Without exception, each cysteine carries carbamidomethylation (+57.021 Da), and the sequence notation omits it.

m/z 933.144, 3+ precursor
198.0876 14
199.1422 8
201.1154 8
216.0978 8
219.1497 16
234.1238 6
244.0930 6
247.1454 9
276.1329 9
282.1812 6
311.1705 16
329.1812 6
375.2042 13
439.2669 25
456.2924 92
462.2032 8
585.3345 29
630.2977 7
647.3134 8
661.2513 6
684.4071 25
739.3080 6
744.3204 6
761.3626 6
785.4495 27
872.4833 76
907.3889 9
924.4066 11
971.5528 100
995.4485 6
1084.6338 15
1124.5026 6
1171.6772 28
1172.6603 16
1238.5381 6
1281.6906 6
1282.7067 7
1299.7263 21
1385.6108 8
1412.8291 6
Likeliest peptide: VFQSNANYAENFIQSIVSTVEPALR
Probability correct: 0.99
Alternative assignments: n/a
Mods: none; Elemental formula: C125H193N33O40; Theoretical neutral mass: 2796.4083 Da; Explained intensity: 89%; Bond coverage: 17 of 24; Taxon: Mus musculus; Precursor neutral mass: 2796.410 Da
Peak assignments:
mz,ion
971.55,y9
456.29,y4
872.48,y8
585.33,y5
1171.68,y11
785.45,y7
684.41,y6
439.27,y4-NH3
1299.73,y12
219.15,a2
311.17,internal IQS-H2O
1084.63,y10
198.09,internal QS-H2O
375.20,b3
907.39,b8-NH3
247.15,b2
276.13,internal FQ
1385.61,b12
647.31,b6
216.10,internal QS
1282.71,y12-NH3
630.30,b6-NH3
761.36,b7
1238.54,b11
744.32,b7-NH3
995.45,b9
1412.83,y13
1124.50,b10
244.09,internal EN
329.18,internal IQS
282.18,internal PAL

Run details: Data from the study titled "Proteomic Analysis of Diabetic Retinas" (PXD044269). Biological source: Mus musculus. Sample details: strain: C57BL/6J; material: retina; extract: global proteome (no glycan enrichment). Proteins were digested with trypsin. The experiment used LTQ Orbitrap Velos as its mass spectrometer.